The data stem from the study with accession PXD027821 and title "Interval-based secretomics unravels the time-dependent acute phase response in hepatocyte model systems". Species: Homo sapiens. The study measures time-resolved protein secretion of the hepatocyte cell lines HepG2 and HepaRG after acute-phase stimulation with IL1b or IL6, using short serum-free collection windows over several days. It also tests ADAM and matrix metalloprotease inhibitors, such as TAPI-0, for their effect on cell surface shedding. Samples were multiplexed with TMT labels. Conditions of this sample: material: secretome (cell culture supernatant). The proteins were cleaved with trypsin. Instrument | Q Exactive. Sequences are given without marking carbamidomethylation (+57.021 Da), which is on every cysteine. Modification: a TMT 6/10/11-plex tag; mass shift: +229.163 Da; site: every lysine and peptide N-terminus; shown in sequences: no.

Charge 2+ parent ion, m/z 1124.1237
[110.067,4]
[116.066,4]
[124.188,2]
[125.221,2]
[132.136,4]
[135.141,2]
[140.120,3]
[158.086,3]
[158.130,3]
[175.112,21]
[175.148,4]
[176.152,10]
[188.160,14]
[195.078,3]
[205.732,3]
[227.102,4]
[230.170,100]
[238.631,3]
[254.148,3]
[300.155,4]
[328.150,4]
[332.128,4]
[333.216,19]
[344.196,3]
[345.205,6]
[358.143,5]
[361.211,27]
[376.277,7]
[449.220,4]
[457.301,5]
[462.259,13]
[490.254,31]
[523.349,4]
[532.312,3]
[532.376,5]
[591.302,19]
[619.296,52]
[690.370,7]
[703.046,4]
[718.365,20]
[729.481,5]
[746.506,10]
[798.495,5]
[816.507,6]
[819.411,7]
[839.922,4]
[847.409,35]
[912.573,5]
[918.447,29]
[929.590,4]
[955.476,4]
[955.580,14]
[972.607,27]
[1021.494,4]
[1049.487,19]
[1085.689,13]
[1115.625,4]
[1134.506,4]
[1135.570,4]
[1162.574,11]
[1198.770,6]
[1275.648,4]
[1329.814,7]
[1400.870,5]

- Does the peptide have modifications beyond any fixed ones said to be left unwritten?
  None to report.

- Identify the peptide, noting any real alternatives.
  {"MEEVEAMLLPETLKR": 0.99}

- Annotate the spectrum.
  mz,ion
532.376,y2
746.506,y4
972.607,y6
1085.689,y7
1198.770,y8
1329.814,y9
361.211,b1
490.254,b2
619.296,b3
718.365,b4
847.409,b5
918.447,b6
1049.487,b7
1162.574,b8
1275.648,b9
729.481,y4-NH3
955.580,y6-NH3
333.216,a1
462.259,a2
591.302,a3
690.370,a4
819.411,a5
1021.494,a7
1115.625,p-NH3++
227.102,int(PE)
300.155,int(VEA)
328.150,int(PET)
332.128,int(EAM)
798.495,int(PETLK)
230.170,cleaved tag

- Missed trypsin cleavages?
  Yes: after K14 (1 in all).